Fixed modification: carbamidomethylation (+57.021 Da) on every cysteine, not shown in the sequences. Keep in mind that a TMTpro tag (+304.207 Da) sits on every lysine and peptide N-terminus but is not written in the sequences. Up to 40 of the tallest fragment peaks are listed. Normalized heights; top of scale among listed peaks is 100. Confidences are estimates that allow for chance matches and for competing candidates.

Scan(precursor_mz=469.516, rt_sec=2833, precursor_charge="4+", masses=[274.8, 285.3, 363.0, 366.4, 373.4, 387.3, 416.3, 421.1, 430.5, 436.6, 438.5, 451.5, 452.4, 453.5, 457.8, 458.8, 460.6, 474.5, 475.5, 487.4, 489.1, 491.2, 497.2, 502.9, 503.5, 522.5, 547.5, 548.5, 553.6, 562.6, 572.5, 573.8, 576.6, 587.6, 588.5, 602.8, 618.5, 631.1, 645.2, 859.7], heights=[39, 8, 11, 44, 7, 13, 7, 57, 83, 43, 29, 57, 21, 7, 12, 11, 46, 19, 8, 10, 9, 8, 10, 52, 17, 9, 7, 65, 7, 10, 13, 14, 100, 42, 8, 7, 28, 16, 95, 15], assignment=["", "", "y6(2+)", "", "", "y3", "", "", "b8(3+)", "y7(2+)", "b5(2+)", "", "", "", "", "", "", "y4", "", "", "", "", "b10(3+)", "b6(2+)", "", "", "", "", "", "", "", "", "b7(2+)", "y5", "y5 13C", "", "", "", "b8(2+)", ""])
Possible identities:
1. GLREDEFHISVIR 0.98
Cleavages seen: 6 of 12
Observed mass: 1874.035 Da

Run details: The sample derives from Homo sapiens. The study maps protein targets of stereochemically defined, alkyne-tagged tryptoline acrylamide electrophiles (stereoprobes) in human cancer cells. It combines protein-directed and cysteine-directed activity-based protein profiling of compound-treated cells. Each run appears to combine several compound treatments in one multiplexed sample. Human cancer cells treated with alkynylated stereoprobes; labelled proteins enriched and analysed by multiplexed chemoproteomic LC-MS/MS on Orbitrap Fusion/Eclipse. Proteolytic enzyme: trypsin. These are CID spectra. Fragments were measured at unit resolution, so match them within 0.5 m/z.